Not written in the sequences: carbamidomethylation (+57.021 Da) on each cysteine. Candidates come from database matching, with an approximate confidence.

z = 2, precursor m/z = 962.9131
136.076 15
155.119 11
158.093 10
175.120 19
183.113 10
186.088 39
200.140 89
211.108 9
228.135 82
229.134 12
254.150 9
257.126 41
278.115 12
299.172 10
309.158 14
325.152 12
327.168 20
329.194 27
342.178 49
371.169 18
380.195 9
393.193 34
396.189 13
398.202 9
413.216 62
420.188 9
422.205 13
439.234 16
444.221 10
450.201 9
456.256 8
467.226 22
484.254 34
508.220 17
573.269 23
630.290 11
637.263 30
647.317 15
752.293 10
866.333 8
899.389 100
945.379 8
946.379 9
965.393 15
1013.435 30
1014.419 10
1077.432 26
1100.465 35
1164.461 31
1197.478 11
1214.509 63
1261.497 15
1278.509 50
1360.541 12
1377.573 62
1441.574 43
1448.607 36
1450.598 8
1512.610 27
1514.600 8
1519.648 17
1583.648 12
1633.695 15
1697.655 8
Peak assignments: y_1 +R (175.120), y_3 +AM[Oxidation] (393.193), y_4 +D (508.220), y_5 +E (637.263), y_6 +D (752.293), y_7 +N (866.333), y_9 +NP (1077.432), y_10 +S (1164.461), y_11 +N (1278.509), y_12 +Y (1441.574), y_13 +A (1512.610), y_14 +A (1583.648), b_2 +NI (228.135), b_3 +N (342.178), b_4 +A (413.216), b_5 +A (484.254), b_6 +Y (647.317), y_1-NH3 (158.093), y_3-CH4SO (329.194), y_4-CH4SO (444.221), y_5-CH4SO (573.269), y_8-CH4SO (899.389), y_8-H2O (945.379), y_9-CH4SO (1013.435), y_10-CH4SO (1100.465), y_11-CH4SO (1214.509), y_12-CH4SO (1377.573), y_13-CH4SO (1448.607), y_14-CH4SO (1519.648), y_15-CH4SO (1633.695), b_2-NH3 (211.108), b_3-NH3 (325.152), b_4-NH3 (396.189), b_5-NH3 (467.226), b_6-NH3 (630.290), a_2 (200.140), a_5 (456.256), internal NA (186.088), internal NAA (257.126), internal YN (278.115), internal INA (299.172), internal NAAY (420.188), imm(Y) (136.076), y_8-H2O 13C (946.379)
Putative peptide: NINAAYNSNPNDEDAM[Oxidation]R, high
Modifications: oxidation on M16
Formula: C76H117N25O32S
Precursor error: +5.2 ppm
Backbone bonds with an ion: 13 of 16
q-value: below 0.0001
Precursor neutral mass: 1923.812 Da
Residues the ladder does not order: N1-I2, N9-P10, A15-M16

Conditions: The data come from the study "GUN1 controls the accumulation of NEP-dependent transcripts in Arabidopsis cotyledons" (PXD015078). The origin of the sample is Arabidopsis thaliana. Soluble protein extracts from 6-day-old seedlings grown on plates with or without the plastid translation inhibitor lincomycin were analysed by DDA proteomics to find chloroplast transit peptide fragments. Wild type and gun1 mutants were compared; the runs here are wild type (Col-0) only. Sample conditions: strain: Col-0; genotype: wild type; material: seedlings (cotyledons); treatment: lincomycin; time: 6 days after sowing; extract: soluble protein fraction. Protein cleavage by trypsin. Tandem mass spectra were obtained on Q Exactive.